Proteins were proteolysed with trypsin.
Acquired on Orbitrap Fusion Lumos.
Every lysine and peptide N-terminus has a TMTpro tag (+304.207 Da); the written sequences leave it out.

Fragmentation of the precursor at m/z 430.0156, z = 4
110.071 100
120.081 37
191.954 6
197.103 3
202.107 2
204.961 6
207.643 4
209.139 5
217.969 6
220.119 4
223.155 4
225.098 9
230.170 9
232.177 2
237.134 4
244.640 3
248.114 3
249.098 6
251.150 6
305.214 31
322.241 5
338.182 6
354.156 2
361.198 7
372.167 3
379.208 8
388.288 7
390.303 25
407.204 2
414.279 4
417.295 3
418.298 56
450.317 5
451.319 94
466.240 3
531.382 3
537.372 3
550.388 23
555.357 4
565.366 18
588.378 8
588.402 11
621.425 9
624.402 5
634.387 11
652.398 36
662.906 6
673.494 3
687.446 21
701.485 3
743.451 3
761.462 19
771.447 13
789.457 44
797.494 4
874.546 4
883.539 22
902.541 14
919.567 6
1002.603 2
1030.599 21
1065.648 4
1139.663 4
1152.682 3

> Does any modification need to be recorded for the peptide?
None.

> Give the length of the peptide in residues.
The peptide has 9 residues.

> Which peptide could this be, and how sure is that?
IFSHLQHVK, very strong

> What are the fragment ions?
immonium H (110.071), y1 (451.319), b1 (418.298), b4 (789.457), immonium F (120.081), b3 (652.398), intact tag (305.214), a1 (390.303), y2 (550.388), y3 (687.446), b6 (1030.599), a4 (761.462), b2 (565.366), b5 (902.541), b4-18 (771.447), b3-18 (634.387), int(SH) (225.098), int(HLQ) (379.208), int(HL) (251.150), int(SHL) (338.182), int(HV-28) (209.139), a3 (624.402), a5 (874.546), y6 (1065.648), int(HL-28) (223.155), int(HV) (237.134), y4-18 (797.494), int(SH-28) (197.103), int(FSH) (372.167), int(SHLQ) (466.240), y7 (1152.682), a2 (537.372), a6 (1002.603), int(FSH-18) (354.156)

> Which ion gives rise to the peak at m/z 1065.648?
The ion observed at m/z 1065.648 is y6. It represents the last 6 residues (HLQHVK), charge 1+.

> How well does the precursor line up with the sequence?
Calculation gives m/z 430.0156, hence an error of +0.1 ppm.